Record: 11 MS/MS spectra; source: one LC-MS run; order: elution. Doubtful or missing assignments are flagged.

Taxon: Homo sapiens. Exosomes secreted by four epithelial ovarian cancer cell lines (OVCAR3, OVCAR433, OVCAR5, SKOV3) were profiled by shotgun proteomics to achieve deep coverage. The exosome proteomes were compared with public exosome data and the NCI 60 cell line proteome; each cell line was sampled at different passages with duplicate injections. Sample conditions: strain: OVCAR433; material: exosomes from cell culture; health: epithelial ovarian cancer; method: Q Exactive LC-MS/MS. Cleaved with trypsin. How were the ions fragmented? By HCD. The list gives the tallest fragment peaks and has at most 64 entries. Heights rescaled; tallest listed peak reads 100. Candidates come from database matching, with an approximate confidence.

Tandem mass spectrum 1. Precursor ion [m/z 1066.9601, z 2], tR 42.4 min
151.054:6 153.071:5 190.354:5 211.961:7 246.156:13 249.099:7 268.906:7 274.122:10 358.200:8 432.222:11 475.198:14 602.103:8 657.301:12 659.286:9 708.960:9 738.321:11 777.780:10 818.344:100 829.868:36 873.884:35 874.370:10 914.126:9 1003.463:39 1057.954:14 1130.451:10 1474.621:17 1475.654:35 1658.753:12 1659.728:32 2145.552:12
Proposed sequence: LC(+57.02)NSPSPQMN(+0.98)GKPC(+57.02)EGEAR (prob. 90%)
Assigned peaks:
246.16,y2
432.22,y4
818.34,y7
1003.46,y9
1474.62,y13
1658.75,y15
829.87,y15^2
274.12,b2
475.20,b4
659.29,b6
1130.45,b10
738.32,b7-18
1057.95,prec-18^2
657.30,internal PQMN(+0.98)GK

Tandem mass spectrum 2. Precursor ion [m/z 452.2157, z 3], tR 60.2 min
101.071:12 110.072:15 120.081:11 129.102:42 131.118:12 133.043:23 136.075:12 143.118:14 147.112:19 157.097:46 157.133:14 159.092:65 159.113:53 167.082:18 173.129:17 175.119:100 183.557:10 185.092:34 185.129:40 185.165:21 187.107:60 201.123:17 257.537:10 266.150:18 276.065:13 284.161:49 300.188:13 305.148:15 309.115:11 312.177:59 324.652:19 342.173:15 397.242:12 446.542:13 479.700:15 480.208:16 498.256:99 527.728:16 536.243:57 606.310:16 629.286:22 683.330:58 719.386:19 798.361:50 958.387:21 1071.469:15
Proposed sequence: PSVLC(+57.02)DGQWHR (prob. 99%)
Assigned peaks:
175.12,y1
312.18,y2
498.26,y3
683.33,y5
342.17,y5^2
798.36,y6
958.39,y7
479.70,y7^2
1071.47,y8
536.24,y8^2
629.29,y10^2
185.09,b2
284.16,b3
397.24,b4
305.15,y4-17^2
527.73,y8-17^2
167.08,b2-18
266.15,b3-18
157.10,a2
446.54,prec-17^3
159.11,internal SV-28
187.11,internal SV
276.07,internal C(+57.02)D
101.07,immonium Q
110.07,immonium H
133.04,immonium C(cam)
159.09,immonium W

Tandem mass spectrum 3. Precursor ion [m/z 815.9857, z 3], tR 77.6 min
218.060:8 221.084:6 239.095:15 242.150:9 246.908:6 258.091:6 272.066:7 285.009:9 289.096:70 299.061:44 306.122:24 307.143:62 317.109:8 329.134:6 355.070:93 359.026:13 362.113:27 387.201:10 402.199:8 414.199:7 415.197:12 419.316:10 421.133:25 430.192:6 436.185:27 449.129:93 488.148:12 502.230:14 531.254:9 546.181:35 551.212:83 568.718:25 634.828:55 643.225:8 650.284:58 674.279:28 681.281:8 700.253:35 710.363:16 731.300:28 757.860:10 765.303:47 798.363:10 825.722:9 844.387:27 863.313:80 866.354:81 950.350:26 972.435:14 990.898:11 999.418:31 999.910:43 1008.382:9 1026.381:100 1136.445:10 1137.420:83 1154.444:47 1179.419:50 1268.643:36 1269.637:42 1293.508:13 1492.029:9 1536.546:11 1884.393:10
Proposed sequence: C(+57.02)GAC(+57.02)PPGYSGN(+0.98)GIQC(+57.02)TDVDEC(+57.02)K (prob. 99%)
Assigned peaks:
307.14,y2
436.19,y3
551.21,y4
650.28,y5
765.30,y6
866.35,y7
1026.38,y8
1154.44,y9
999.42,y18^2
218.06,b2
289.10,b3
449.13,b4
546.18,b5
643.23,b6
700.25,b7
863.31,b8
950.35,b9
1179.42,b12
1008.38,y8-18
1136.45,y9-18
1137.42,y9-17
568.72,y9-18^2
990.90,y18-17^2
421.13,a4
242.15,internal IQ
258.09,internal C(+57.02)P
317.11,internal SGN(+0.98)G
414.20,internal N(+0.98)GIQ
415.20,internal PPGY
502.23,internal PPGYS

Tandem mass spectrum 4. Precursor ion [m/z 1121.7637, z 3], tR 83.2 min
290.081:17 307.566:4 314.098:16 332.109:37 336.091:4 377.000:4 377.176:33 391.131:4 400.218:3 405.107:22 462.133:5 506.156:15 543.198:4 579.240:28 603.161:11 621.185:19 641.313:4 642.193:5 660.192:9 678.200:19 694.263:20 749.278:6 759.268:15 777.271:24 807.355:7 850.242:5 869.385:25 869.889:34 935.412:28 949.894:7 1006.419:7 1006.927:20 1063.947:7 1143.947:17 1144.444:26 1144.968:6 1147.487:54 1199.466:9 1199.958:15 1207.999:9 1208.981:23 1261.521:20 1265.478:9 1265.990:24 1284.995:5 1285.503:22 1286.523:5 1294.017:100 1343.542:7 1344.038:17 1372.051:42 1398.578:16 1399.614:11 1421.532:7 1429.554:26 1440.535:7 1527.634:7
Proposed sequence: (+43.01)-DTDMDGVGDQC(+57.02)DNC(+57.02)PLEHNPDQLDSDSDR (prob. 99%)
Assigned peaks:
377.18,y3
579.24,y5
694.26,y6
807.36,y7
935.41,y8
1147.49,y10
1261.52,y11
1398.58,y12
1527.63,y13
869.39,y15^2
1006.42,y17^2
1063.95,y18^2
1143.95,y19^2
1208.00,y20^2
1265.48,y21^2
1294.02,y22^2
1343.54,y23^2
1372.05,y24^2
1429.55,y25^2
506.16,b4
621.19,b5
678.20,b6
777.27,b7
1199.47,y20-17^2
1285.00,y22-18^2
1285.50,y22-17^2
603.16,b5-18
660.19,b6-18
759.27,b7-18
749.28,a7
869.89,y15^2 13C
1144.44,y19^2 13C
1199.96,y20-17^2 13C
1265.99,y21^2 13C
1344.04,y23^2 13C

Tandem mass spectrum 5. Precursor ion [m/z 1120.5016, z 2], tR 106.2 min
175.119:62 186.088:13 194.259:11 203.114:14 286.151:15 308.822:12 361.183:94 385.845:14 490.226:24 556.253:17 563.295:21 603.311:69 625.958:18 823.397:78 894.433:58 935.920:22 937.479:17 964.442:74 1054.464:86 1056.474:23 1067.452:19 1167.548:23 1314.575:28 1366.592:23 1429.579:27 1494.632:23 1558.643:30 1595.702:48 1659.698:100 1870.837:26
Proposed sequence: GAGQGPITEDM(+15.99)LC(+57.02)AGYLEGER (prob. 99%)
Assigned peaks:
175.12,y1
361.18,y3
490.23,y4
603.31,y5
823.40,y7
894.43,y8
1054.46,y9
1167.55,y10
1314.58,y11
1558.64,y13
1659.70,y14
1056.47,y19^2
186.09,b3
286.15,y2-18
1595.70,y14-64
563.30,b7-18

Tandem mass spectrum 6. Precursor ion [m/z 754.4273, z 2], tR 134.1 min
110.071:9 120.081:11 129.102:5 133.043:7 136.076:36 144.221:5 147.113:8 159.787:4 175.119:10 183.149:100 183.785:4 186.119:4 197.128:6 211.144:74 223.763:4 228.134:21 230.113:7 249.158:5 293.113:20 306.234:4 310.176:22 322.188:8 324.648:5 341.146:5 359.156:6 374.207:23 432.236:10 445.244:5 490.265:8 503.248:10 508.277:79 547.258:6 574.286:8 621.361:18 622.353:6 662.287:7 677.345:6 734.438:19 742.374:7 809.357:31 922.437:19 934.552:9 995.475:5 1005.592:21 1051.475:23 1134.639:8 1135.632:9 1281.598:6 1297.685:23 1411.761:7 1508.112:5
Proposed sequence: PLYEASLLLPTYK (prob. 99%)
Assigned peaks:
147.11,y1
310.18,y2
508.28,y4
621.36,y5
734.44,y6
934.55,y8
1005.59,y9
1134.64,y10
1297.69,y11
211.14,b2
374.21,b3
503.25,b4
574.29,b5
129.10,y1-18
490.27,y4-18
183.15,a2
293.11,internal YE
136.08,immonium Y

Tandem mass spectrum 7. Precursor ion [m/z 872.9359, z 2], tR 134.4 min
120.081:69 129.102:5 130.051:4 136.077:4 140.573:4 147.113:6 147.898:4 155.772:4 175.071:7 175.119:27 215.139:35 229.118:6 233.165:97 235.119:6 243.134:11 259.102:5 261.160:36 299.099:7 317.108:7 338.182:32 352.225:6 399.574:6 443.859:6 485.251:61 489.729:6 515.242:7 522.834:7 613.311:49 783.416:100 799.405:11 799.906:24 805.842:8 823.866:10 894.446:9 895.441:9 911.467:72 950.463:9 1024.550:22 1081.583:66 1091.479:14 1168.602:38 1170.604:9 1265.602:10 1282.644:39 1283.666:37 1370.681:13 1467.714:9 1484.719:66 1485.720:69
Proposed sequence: FLN(+0.98)SNSGLQGLQFYR (prob. 50%); else FLNSN(+0.98)SGLQGLQFYR (prob. 45%)
Positional isomers that this scan does not fully resolve.
Assigned peaks under the best match:
175.12,y1
338.18,y2
485.25,y3
613.31,y4
783.42,y6
911.47,y7
1024.55,y8
1081.58,y9
1168.60,y10
1282.64,y11
1484.72,y13
799.41,y14^2
261.16,b2
894.45,y7-17
1467.71,y13-17
233.17,a2
229.12,internal LN(+0.98)
259.10,internal NSG
299.10,internal N(+0.98)SN-18
317.11,internal N(+0.98)SN
120.08,immonium F
136.08,immonium Y
1485.72,y13 13C

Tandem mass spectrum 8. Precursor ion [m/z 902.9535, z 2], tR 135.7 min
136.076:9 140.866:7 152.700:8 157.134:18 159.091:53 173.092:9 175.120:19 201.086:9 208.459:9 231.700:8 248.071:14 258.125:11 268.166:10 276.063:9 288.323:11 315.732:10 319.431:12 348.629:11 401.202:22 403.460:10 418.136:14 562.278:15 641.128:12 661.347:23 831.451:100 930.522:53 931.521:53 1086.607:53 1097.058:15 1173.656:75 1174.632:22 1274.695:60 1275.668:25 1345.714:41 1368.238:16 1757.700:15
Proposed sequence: AIN(+0.98)C(+57.02)ATSGVVGLVNC(+57.02)LR (prob. 98%)
Assigned peaks:
175.12,y1
562.28,y4
661.35,y5
831.45,y7
930.52,y8
1086.61,y10
1173.66,y11
1274.70,y12
1345.71,y13
157.13,a2
173.09,internal AT
248.07,internal N(+0.98)C(+57.02)-28
276.06,internal N(+0.98)C(+57.02)
931.52,y8 13C

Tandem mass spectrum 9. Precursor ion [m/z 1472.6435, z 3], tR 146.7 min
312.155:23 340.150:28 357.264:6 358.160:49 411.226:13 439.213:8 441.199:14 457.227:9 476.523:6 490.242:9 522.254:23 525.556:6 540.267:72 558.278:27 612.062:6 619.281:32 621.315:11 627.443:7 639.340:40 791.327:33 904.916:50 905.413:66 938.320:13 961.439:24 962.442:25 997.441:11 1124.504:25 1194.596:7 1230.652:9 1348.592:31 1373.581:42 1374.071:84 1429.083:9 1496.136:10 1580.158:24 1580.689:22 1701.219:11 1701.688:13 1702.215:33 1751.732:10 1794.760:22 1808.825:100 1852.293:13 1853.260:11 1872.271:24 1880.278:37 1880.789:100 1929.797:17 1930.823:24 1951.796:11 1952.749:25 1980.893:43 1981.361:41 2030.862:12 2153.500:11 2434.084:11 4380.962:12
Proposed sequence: EEVVTVGNSVNEGLN(+0.98)QPTDDSC(+57.02)FDPYTVSHYAVGDEWER (prob. 55%); else EEVVTVGNSVNEGLNQ(+0.98)PTDDSC(+57.02)FDPYTVSHYAVGDEWER (prob. 25%); else something else (prob. 20%)
Positional isomers that this scan does not fully resolve.
Assigned peaks under the best match:
490.24,y3
619.28,y4
791.33,y6
961.44,y8
1124.50,y9
1348.59,y11
1808.83,y15
904.92,y15^2
962.44,y16^2
1373.58,y23^2
1580.16,y27^2
1701.69,y29^2
1794.76,y31^2
1880.28,y33^2
1929.80,y34^2
358.16,b3
457.23,b4
558.28,b5
1429.08,y24-17^2
340.15,b3-18
439.21,b4-18
540.27,b5-18
639.34,b6-18
905.41,y15^2 13C
1880.79,y33^2 13C

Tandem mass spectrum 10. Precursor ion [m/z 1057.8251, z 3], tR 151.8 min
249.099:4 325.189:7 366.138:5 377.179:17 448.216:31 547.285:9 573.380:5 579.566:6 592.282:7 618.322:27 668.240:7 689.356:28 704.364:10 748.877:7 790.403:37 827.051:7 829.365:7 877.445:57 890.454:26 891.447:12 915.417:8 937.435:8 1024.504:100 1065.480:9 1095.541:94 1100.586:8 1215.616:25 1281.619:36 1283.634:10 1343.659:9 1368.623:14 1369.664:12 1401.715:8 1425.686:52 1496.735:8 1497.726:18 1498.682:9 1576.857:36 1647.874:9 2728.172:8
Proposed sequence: WPNLIHEPLDQGN(+0.98)C(+57.02)AGSWAFSTAAVASDR (prob. 80%); else WPNLIHEPLDQ(+0.98)GNC(+57.02)AGSWAFSTAAVASDR (prob. 15%)
Positional isomers that this scan does not fully resolve.
Assigned peaks under the best match:
377.18,y3
448.22,y4
547.29,y5
618.32,y6
689.36,y7
790.40,y8
877.45,y9
1024.50,y10
1095.54,y11
1281.62,y12
1425.69,y14
1496.74,y15
890.45,b7
1100.59,b9
1215.62,b10
1343.66,b11
1497.73,b13-18
1498.68,b13-17
829.37,b14-18^2
1065.48,b19-18^2
325.19,internal PNL

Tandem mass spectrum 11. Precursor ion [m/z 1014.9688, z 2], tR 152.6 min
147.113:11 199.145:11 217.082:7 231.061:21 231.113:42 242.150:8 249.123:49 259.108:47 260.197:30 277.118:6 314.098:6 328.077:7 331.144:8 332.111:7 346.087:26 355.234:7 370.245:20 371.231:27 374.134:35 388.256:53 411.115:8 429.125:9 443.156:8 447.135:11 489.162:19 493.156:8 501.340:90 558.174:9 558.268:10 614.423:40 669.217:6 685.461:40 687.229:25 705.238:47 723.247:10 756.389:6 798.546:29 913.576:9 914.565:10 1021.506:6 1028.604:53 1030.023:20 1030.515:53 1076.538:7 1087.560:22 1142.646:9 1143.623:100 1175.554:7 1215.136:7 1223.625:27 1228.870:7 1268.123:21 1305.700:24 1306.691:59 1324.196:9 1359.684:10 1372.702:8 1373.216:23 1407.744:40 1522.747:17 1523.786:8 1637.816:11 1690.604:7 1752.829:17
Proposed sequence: EFDDDTYDN(+0.98)DIALLQLK (prob. 99%)
Assigned peaks:
147.11,y1
260.20,y2
388.26,y3
501.34,y4
614.42,y5
685.46,y6
798.55,y7
913.58,y8
1028.60,y9
1143.62,y10
1306.69,y11
1407.74,y12
1752.83,y15
277.12,b2
723.25,b6
370.25,y3-18
371.23,y3-17
259.11,b2-18
374.13,b3-18
489.16,b4-18
705.24,b6-18
249.12,a2
217.08,internal DT
231.06,internal DD
242.15,internal LQ
314.10,internal DDT-18
332.11,internal DDT
346.09,internal DDD
355.23,internal LLQ
447.14,internal DDDT
493.16,internal FDDD